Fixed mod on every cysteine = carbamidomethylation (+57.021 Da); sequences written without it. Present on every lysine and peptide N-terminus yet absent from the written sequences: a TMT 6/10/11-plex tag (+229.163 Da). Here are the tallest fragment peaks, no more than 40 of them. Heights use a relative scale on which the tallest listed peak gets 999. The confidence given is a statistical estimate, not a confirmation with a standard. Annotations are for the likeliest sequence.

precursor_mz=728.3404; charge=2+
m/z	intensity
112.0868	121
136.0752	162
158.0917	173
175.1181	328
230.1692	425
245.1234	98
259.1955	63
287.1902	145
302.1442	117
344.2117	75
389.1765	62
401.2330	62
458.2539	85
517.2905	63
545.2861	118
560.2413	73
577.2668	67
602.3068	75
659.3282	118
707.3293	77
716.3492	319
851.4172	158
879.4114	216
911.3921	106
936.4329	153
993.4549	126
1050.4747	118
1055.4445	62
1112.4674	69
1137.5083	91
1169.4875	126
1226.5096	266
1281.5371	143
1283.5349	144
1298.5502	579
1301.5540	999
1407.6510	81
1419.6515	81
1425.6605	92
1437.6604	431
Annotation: 175.12 (y1) | 577.27 (y7) | 911.39 (y11) | 1055.44 (y13) | 1112.47 (y14) | 1169.49 (y15) | 287.19 (b1) | 344.21 (b2) | 401.23 (b3) | 458.25 (b4) | 545.29 (b5) | 602.31 (b6) | 659.33 (b7) | 716.35 (b8) | 879.41 (b9) | 936.43 (b10) | 993.45 (b11) | 1050.47 (b12) | 1137.51 (b13) | 158.09 (y1-NH3) | 245.12 (y2-NH3) | 302.14 (y3-NH3) | 389.18 (y4-NH3) | 560.24 (y7-NH3) | 259.20 (a1) | 517.29 (a5) | 851.42 (a9) | 112.09 (imm(R-NH3)) | 136.08 (imm(Y)) | 230.17 (cleaved tag)
Likeliest peptide: GGGGSGGGYGGGSGSR (99%)
Monoisotopic mass: 1454.6701 Da
Bond coverage: 14 of 15
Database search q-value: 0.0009
Protein's organism: Homo sapiens
Neutral mass: 1454.666 Da
Cleavage: one end was not made by the enzyme

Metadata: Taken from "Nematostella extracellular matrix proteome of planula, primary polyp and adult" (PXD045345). This sample is of Nematostella vectensis origin. The sample: material: decellularized mesoglea (extracellular matrix). The proteins underwent trypsin digestion. MS/MS acquired on Q Exactive.